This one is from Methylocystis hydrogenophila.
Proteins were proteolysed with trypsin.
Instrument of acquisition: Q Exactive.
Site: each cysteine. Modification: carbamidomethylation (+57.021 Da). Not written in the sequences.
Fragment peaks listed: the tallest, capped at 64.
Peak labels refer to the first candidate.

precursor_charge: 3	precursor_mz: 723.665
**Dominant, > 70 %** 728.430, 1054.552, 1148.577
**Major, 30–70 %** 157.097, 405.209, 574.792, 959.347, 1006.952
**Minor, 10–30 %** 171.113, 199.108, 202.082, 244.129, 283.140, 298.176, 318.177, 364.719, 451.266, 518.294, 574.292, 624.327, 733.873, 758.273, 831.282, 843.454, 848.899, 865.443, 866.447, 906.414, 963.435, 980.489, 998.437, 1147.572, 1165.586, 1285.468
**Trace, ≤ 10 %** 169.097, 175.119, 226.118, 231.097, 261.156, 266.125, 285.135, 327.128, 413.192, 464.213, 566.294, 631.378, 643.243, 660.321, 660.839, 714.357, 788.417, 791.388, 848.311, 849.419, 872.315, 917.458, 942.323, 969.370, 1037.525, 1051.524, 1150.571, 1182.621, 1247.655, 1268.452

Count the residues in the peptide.
The peptide is 20 residues long.

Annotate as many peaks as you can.
261.156 y2 +NK, 318.177 y3 +G, 405.209 y4 +S, 518.294 y5 +L, 631.378 y6 +L, 728.430 y7 +P, 364.719 y7++, 843.454 y8 +D, 1054.552 y10 +PN, 1182.621 y11 +Q, 733.873 y13++ +FH, 791.388 y14++ +D, 848.899 y15++ +D, 906.414 y16++ +D, 963.435 y17++ +N, 1006.952 y18++ +S, 157.097 b2 +GV, 244.129 b3 +S, 1037.525 y10-NH3, 1165.586 y11-NH3, 998.437 y18-NH3++, 226.118 b3-H2O, 969.370 b9-H2O, 202.082 int(SN), 266.125 int(HQ), 285.135 int(FH), 327.128 int(PND), 413.192 int(FHQ)

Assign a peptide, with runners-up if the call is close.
{"GVSNDDDFHQPNDPLLSGNK": 0.99}